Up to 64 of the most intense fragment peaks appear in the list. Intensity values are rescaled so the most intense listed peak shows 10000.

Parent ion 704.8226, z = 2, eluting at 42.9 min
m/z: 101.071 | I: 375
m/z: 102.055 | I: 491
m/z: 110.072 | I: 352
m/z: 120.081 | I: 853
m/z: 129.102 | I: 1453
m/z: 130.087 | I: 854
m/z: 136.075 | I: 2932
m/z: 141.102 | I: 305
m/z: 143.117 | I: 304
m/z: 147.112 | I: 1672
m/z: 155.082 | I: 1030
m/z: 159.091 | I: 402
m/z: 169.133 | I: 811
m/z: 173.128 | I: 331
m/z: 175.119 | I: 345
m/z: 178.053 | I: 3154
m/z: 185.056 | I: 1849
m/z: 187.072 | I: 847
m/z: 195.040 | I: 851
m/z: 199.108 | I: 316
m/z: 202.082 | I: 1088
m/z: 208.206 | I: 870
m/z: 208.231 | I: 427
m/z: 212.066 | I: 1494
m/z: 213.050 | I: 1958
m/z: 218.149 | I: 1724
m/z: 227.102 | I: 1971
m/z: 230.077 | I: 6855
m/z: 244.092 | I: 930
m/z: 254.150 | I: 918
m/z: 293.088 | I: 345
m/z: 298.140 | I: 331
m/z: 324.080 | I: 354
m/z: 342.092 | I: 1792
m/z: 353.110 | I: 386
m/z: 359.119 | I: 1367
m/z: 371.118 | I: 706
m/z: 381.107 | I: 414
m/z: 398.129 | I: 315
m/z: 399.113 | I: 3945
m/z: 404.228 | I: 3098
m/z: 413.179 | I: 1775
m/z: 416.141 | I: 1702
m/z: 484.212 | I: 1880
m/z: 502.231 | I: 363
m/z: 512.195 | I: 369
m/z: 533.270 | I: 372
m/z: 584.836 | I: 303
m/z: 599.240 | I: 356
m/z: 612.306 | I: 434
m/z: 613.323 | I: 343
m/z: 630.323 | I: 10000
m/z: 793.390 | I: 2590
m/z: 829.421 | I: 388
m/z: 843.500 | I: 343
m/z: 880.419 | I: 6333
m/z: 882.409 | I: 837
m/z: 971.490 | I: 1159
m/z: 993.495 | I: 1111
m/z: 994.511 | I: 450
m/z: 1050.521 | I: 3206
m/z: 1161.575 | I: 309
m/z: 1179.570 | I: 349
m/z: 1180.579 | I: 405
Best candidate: DNEGLSYPEWAK
Chance of being right: 99%
Competing matches: none in contention
Molecular formula: C63H89N15O22 | Mass error: -0.0 ppm | Matched intensity: 74% | Cleavages seen: 10 of 11 | Source protein: Polyphosphate glucokinase (RAM_13220, A0A9R0NUY5) | Precursor neutral mass: 1407.631 Da | Stretches of unproven order: D1-N2
Peak assignments:
m/z 147.11: y(1)
m/z 218.15: y(2)
m/z 404.23: y(3)
m/z 533.27: y(4)
m/z 630.32: y(5)
m/z 793.39: y(6)
m/z 880.42: y(7)
m/z 993.50: y(8)
m/z 1050.52: y(9)
m/z 1179.57: y(10)
m/z 230.08: b(2)
m/z 359.12: b(3)
m/z 416.14: b(4)
m/z 129.10: y(1)-H2O
m/z 130.09: y(1)-NH3
m/z 612.31: y(5)-H2O
m/z 212.07: b(2)-H2O
m/z 213.05: b(2)-NH3
m/z 342.09: b(3)-NH3
m/z 398.13: b(4)-H2O
m/z 399.11: b(4)-NH3
m/z 512.20: b(5)-NH3
m/z 202.08: a(2)
m/z 187.07: EG internal
m/z 199.11: PE-CO internal
m/z 227.10: PE internal
m/z 244.09: NE internal
m/z 413.18: PEW internal
m/z 102.06: Imm-E
m/z 136.08: Imm-Y
m/z 159.09: Imm-W
m/z 1180.58: y(10) isotope

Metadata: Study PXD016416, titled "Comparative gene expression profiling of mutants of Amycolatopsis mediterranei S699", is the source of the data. Material from Amycolatopsis mediterranei S699 was analysed. Recorded for this sample: material: cells. Digestion enzyme: trypsin. What were the spectra measured on? Q Exactive.